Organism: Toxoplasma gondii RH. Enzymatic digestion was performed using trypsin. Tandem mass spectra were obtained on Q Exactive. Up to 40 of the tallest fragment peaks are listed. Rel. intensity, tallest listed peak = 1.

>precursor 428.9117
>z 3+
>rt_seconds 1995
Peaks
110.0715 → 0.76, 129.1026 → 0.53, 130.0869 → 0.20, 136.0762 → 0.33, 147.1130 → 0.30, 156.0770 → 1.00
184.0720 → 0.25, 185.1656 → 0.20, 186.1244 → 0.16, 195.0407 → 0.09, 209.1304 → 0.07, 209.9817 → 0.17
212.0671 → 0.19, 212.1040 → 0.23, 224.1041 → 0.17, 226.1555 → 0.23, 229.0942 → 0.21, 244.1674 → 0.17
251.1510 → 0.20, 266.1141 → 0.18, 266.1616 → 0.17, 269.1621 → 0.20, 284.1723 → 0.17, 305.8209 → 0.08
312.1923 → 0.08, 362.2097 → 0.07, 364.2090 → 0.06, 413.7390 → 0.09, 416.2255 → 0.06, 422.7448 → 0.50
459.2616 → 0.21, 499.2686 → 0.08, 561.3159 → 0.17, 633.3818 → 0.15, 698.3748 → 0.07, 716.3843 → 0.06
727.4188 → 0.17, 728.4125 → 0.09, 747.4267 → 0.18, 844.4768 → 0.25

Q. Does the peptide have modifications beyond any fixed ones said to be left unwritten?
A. No, none.

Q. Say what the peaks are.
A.
m/z 110.07: Imm-H
m/z 129.10: y1-H2O
m/z 130.09: y1-NH3
m/z 147.11: y1
m/z 212.07: b2-NH3
m/z 229.09: b2
m/z 266.16: y2-H2O
m/z 284.17: y2
m/z 422.74: y7++
m/z 561.32: int. PNVHL
m/z 633.38: y5
m/z 698.37: int. PNVHLH
m/z 747.43: y6
m/z 844.48: y7

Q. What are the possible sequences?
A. NNVLPNVHLHK (very strong, 99%)

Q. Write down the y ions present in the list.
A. y1, y2, y5, y6 and y7.